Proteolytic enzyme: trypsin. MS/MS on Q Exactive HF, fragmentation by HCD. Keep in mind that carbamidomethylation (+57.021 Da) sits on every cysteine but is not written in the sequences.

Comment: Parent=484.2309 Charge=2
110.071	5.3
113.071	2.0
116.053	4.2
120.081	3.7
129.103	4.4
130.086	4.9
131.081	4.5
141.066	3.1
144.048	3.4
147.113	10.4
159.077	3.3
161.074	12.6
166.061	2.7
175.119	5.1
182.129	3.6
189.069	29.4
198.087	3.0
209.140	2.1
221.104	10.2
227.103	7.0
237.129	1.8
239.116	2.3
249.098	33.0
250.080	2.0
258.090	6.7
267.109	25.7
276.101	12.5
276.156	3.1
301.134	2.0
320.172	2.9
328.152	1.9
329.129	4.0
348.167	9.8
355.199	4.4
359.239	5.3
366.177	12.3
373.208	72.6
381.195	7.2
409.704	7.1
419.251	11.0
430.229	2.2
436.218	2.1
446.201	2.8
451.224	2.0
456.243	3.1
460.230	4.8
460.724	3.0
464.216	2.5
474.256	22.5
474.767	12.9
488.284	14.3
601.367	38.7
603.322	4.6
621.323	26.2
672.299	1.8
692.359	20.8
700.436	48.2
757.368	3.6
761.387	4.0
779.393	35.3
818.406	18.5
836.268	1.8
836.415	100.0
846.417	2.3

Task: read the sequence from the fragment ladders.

The precursor is at m/z 484.2309, its charge is 2+, and its neutral mass is 966.447 Da.

The y series is read from the C-terminus and starts from water plus a proton (19.018):
y1 147.113: +128.095 = K
y2 276.156: +129.043 = E
y3 373.208: +97.052 = P
y4 474.256: +101.048 = T
y5 621.323: +147.067 = F
y6 692.359: +71.036 = A
y7 779.393: +87.034 = S
y8 836.415: +57.022 = G
From the final y ion to the full peptide (MH+): 131.04 = M

b series, N-terminal end first, starting from the mass of a proton (1.007):
b2 189.069: +188.062 = a gap, perhaps G + M, or S + T
b3 276.101: +87.032 = S

So the match is MGSAFTPEK, and its mass works out to 966.448 Da.

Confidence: very strong
Peak assignments:
m/z 147.113: y1
m/z 276.156: y2
m/z 373.208: y3
m/z 474.256: y4
m/z 621.323: y5
m/z 692.359: y6
m/z 779.393: y7
m/z 836.415: y8
m/z 189.069: b2
m/z 276.101: b3
m/z 129.103: y1-18
m/z 130.086: y1-17
m/z 355.199: y3-18
m/z 456.243: y4-18
m/z 761.387: y7-18
m/z 381.195: y7-18^2
m/z 818.406: y8-18
m/z 409.704: y8-18^2
m/z 258.090: b3-18
m/z 329.129: b4-18
m/z 161.074: a2
m/z 131.081: internal-SA-28
m/z 141.066: internal-SA-18
m/z 159.077: internal-SA
m/z 227.103: internal-PE
m/z 328.152: internal-TPE
m/z 120.081: imm(F)
Probably mixed in: EHVIEALR/2 at m/z 483.77, with y1 175.119, b2 267.109, y3 359.239, b3 366.177, y4 488.284, y5 601.367, y6 700.436